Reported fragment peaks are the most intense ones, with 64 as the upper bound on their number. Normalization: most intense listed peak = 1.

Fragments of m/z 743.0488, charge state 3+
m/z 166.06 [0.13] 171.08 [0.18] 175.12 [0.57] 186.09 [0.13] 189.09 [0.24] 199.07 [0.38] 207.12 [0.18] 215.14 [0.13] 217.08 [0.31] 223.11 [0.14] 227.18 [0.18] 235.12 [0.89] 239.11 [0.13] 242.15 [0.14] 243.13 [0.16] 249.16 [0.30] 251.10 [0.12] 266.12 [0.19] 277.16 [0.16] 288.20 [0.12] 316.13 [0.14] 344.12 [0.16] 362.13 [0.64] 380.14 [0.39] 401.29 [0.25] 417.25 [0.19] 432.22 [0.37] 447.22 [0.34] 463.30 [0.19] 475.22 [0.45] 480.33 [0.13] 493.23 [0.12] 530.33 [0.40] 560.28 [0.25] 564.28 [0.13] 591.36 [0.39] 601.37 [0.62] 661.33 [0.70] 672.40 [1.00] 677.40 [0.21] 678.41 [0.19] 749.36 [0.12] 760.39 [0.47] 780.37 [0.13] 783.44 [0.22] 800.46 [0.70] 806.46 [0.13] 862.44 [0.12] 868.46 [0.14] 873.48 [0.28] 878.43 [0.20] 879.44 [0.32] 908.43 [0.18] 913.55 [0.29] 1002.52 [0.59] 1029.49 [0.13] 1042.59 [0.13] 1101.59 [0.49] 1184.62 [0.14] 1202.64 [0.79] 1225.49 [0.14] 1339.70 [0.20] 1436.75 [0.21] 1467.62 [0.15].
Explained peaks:
ion	m/z
y1	175.12
y4	432.22
y5	560.28
y6	661.33
y7	760.39
y8	873.48
y9	1002.52
y10	1101.59
y11	1202.64
y12	1339.70
y13	1436.75
b2	217.08
b3	380.14
b4	493.23
y11-H2O	1184.62
b2-H2O	199.07
b3-H2O	362.13
b4-H2O	475.22
a2	189.09
int AN	186.09
int PH-CO	207.12
int EI-CO	215.14
int SY-CO	223.11
int LL	227.18
int PH	235.12
int HT	239.11
int EI	243.13
int YL-CO	249.16
int SY	251.10
int YL	277.16
int PHTVE	564.28
Possible sequences:
* ESYLLANPHTVEIVTQGAER 99%
Modifications: none | Formula: C97H155N27O33 | Calculated mass: 2226.1281 Da | Share of listed intensity explained: 56% | Bonds covered: 14 of 19 | Measured neutral mass: 2226.125 Da

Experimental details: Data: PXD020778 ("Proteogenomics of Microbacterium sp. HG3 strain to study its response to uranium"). The sample was taken from Microbacterium sp. Recorded for this sample: strain: HG3. Proteolysis: trypsin. The mass spectrometer was Q Exactive HF.